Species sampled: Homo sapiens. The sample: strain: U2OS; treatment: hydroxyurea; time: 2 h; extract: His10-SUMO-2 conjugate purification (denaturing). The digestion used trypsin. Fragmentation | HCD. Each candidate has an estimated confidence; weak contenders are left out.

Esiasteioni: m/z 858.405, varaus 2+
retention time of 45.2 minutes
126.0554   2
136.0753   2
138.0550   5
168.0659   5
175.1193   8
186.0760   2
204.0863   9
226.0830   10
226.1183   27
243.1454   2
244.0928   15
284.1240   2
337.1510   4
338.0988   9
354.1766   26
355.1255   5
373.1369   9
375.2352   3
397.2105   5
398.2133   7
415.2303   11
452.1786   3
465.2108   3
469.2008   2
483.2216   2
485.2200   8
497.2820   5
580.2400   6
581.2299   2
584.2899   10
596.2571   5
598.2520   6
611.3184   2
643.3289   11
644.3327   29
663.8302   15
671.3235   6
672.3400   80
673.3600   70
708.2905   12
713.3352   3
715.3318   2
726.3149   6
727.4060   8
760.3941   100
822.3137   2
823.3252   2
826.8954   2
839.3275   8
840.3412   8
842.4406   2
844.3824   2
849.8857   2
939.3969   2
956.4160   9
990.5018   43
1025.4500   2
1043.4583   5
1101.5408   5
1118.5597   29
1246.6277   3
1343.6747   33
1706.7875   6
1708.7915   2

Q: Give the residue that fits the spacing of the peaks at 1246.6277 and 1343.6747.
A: The step is 97.0470; proline (P) has residue mass 97.0528 and matches it.

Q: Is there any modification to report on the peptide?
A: No, none.

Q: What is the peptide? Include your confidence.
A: ENEPQQMVSPSNSLR - secure, 99%

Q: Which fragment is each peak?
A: 175.1193 is y1; 226.0830 is b2-H2O; 226.1183 is PQ internal; 244.0928 is b2; 354.1766 is PQQ internal; 355.1255 is b3-H2O; 373.1369 is b3; 375.2352 is y3; 452.1786 is b4-H2O; 469.2008 is NEPQ internal; 483.2216 is EPQQ internal; 485.2200 is PQQM internal; 580.2400 is b5-H2O; 581.2299 is b5-NH3; 584.2899 is PQQMV internal; 598.2520 is b5; 663.8302 is y12-NH3++; 671.3235 is PQQMVS internal; 672.3400 is y12++; 673.3600 is y6; 708.2905 is b6-H2O; 726.3149 is b6; 760.3941 is y7; 839.3275 is b7-H2O; 842.4406 is y8-NH3; 849.8857 is parent-NH3++; 939.3969 is b8-NH3; 956.4160 is b8; 990.5018 is y9; 1025.4500 is b9-H2O; 1043.4583 is b9; 1101.5408 is y10-NH3; 1118.5597 is y10; 1246.6277 is y11; 1343.6747 is y12

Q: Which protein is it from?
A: Zinc finger protein 106 (ZNF106, Q9H2Y7), residues 885 to 899.

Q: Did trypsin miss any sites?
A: No site was missed.